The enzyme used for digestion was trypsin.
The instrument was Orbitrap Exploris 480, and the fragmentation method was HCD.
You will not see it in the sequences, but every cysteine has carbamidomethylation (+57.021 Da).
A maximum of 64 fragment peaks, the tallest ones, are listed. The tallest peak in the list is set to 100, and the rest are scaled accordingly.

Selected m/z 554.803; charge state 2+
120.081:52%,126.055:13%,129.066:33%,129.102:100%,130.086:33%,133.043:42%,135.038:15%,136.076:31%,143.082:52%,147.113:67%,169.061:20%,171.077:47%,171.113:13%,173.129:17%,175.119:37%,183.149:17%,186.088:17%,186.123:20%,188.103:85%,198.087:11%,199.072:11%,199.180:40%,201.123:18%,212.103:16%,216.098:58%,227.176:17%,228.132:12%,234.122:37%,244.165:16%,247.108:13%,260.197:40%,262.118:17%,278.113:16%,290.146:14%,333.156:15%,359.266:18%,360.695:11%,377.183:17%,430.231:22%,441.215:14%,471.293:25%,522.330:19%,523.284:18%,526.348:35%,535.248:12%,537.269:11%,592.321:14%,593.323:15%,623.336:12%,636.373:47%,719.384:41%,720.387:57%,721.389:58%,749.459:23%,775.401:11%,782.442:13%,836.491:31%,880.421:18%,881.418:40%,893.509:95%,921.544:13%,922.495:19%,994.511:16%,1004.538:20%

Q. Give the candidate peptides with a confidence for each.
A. NTGSINYVLK, 0.99

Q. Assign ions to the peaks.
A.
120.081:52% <unassigned>,126.055:13% <unassigned>,129.066:33% <unassigned>,129.102:100% <y1-H2O>,130.086:33% <y1-NH3>,133.043:42% <unassigned>,135.038:15% <unassigned>,136.076:31% <immonium Y>,143.082:52% <unassigned>,147.113:67% <y1>,169.061:20% <unassigned>,171.077:47% <unassigned>,171.113:13% <unassigned>,173.129:17% <unassigned>,175.119:37% <unassigned>,183.149:17% <unassigned>,186.088:17% <unassigned>,186.123:20% <unassigned>,188.103:85% <a2>,198.087:11% <b2-H2O>,199.072:11% <b2-NH3>,199.180:40% <unassigned>,201.123:18% <unassigned>,212.103:16% <unassigned>,216.098:58% <b2>,227.176:17% <unassigned>,228.132:12% <unassigned>,234.122:37% <unassigned>,244.165:16% <unassigned>,247.108:13% <unassigned>,260.197:40% <y2>,262.118:17% <unassigned>,278.113:16% <unassigned>,290.146:14% <unassigned>,333.156:15% <unassigned>,359.266:18% <y3>,360.695:11% <unassigned>,377.183:17% <int(NYV)>,430.231:22% <unassigned>,441.215:14% <unassigned>,471.293:25% <unassigned>,522.330:19% <y4>,523.284:18% <unassigned>,526.348:35% <unassigned>,535.248:12% <unassigned>,537.269:11% <unassigned>,592.321:14% <unassigned>,593.323:15% <unassigned>,623.336:12% <unassigned>,636.373:47% <y5>,719.384:41% <unassigned>,720.387:57% <unassigned>,721.389:58% <unassigned>,749.459:23% <y6>,775.401:11% <unassigned>,782.442:13% <unassigned>,836.491:31% <y7>,880.421:18% <unassigned>,881.418:40% <unassigned>,893.509:95% <y8>,921.544:13% <unassigned>,922.495:19% <unassigned>,994.511:16% <unassigned>,1004.538:20% <unassigned>

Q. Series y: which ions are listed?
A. y1, y2, y3, y4, y5, y6, y7 and y8.

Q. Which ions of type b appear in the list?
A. b2.

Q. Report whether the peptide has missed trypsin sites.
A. No missed sites.